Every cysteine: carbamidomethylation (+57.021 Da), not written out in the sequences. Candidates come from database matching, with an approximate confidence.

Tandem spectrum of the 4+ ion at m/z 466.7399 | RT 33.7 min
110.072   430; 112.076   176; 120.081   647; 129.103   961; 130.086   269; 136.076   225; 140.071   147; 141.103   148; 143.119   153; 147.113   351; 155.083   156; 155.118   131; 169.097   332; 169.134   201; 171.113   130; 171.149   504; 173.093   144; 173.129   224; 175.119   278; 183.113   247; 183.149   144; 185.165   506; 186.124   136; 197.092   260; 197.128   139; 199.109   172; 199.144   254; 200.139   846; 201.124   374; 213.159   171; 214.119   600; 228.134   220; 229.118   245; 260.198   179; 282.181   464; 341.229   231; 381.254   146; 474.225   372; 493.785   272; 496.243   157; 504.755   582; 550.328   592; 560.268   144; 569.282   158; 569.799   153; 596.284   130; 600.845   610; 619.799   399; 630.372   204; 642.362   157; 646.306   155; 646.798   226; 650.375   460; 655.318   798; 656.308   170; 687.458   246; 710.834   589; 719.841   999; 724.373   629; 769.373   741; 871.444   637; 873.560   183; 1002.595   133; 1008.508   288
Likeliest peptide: VNIVEATEHFGYRNSK
Assignment confidence: 99%
Other possibilities: -
Modified residues: none | Precursor mass error: +1.6 ppm | Intensity explained: 60% | Cleavages seen: 10 of 15 | Observed mass: 1862.930 Da | Order not fixed by the main ion series: V1-N2, G11-S15
Peak identities: 147.113 is y1 +K, 724.373 is y6, 871.444 is y7 +F, 1008.508 is y8 +H, 504.755 is y8 2+, 569.282 is y9 2+ +E, 619.799 is y10 2+ +T, 655.318 is y11 2+ +A, 719.841 is y12 2+ +E, 769.373 is y13 2+ +V, 214.119 is b2 +VN, 129.103 is y1-H2O, 130.086 is y1-NH3, 496.243 is y8-NH3 2+, 560.268 is y9-H2O 2+, 710.834 is y12-H2O 2+, 197.092 is b2-NH3, 186.124 is a2, 155.083 is int. AT-H2O, 173.093 is int. AT, 185.165 is int. IV-CO, 200.139 is int. NI-CO, 201.124 is int. VE-CO, 213.159 is int. IV, 228.134 is int. NI, 229.118 is int. VE, 110.072 is H immonium, 120.081 is F immonium, 136.076 is Y immonium

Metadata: Fragmentation method: HCD. Source: synthetic peptides.